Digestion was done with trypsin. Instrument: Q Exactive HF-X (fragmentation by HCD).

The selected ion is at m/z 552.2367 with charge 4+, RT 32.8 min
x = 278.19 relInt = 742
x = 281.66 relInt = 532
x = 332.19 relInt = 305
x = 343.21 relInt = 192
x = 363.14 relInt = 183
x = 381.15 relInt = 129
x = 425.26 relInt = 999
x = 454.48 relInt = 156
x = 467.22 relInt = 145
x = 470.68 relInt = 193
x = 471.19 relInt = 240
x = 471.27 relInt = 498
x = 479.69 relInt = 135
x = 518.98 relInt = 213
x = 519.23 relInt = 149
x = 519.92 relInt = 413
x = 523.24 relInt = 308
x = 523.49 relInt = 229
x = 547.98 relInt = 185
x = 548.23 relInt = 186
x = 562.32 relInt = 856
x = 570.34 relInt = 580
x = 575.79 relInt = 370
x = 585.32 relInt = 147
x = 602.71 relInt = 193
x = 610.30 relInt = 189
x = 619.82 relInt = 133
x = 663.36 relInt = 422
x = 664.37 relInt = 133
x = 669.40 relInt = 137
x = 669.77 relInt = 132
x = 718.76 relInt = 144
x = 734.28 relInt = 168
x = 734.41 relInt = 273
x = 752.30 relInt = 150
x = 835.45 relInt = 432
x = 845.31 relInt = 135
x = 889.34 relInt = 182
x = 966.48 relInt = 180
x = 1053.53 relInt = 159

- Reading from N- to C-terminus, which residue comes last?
  Arginine (R).

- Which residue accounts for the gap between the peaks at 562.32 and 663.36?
  Observed 101.04, residue mass 101.05, matched to threonine (T).

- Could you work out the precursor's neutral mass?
  Multiplying (m/z − 1.00728) by 4 gives a neutral mass of 2204.918 Da.

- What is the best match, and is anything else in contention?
  ENHGQADHS(+79.97)PSMTATHFPR(+6.02)
Assignment confidence: 99%

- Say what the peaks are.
  278.19 [y2], 425.26 [y3], 562.32 [y4], 281.66 [y4^2+], 663.36 [y5], 332.19 [y5^2+], 734.41 [y6], 835.45 [y7], 966.48 [y8], 1053.53 [y9], 575.79 [y10^2+], 381.15 [b3], 752.30 [b7], 610.30 [y11-H3PO4^2+], 363.14 [b3-H2O], 548.23 [b5-H2O], 734.28 [b7-H2O], 479.69 [b9-H3PO4^2+], 547.98 [parent-NH3^4+]

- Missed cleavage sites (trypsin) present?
  Zero.

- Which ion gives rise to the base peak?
  m/z 425.26 is identified as y3, representing the last 3 residues (FPR), charge 1+.

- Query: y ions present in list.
  y2, y3, y4, y5, y6, y7, y8, y9 and y10.